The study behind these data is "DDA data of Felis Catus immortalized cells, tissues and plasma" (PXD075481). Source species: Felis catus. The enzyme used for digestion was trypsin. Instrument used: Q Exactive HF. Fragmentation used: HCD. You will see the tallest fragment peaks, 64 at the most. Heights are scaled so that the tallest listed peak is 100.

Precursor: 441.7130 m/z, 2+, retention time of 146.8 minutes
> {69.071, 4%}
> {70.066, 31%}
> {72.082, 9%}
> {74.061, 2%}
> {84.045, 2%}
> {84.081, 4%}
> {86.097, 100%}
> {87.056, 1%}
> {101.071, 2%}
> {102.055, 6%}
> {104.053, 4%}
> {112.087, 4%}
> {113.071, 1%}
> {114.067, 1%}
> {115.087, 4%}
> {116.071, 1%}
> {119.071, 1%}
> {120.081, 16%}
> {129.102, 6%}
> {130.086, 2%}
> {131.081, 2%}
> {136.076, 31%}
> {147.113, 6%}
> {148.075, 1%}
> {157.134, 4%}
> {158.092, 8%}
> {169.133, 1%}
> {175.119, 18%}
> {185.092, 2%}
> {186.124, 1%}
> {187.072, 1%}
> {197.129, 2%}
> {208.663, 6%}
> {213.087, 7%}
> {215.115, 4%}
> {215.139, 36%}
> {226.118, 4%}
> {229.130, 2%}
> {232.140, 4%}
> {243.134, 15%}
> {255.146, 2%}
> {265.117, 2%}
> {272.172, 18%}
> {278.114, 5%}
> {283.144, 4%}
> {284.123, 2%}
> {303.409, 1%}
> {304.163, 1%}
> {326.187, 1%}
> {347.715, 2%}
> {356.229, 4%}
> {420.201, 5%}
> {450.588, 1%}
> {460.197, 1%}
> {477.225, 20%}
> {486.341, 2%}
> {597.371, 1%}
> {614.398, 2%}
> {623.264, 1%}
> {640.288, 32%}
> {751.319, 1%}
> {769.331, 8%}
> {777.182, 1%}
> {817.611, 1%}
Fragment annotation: 175.119: y1; 232.140: y2; 420.201: y4; 477.225: y5; 640.288: y6; 769.331: y7; 243.134: b2; 158.092: y1-NH3; 215.115: y2-NH3; 460.197: y5-NH3; 623.264: y6-NH3; 751.319: y7-H2O; 215.139: a2; 278.114: int. YGG; 84.045: immonium E-H2O; 86.097: immonium L/I; 102.055: immonium E; 104.053: immonium M; 112.087: immonium R-NH3; 136.076: immonium Y
Likeliest peptide: IEYGGMGR
How sure: confident
Molecular formula: C37H59N11O12S | Calculated mass: 881.4065 Da | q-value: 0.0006 | Source protein: Carboxymethylenebutenolidase homolog (CMBL, A0ABI7ZC23) | Taxon: Felis catus | Order taken from the database: G5-M6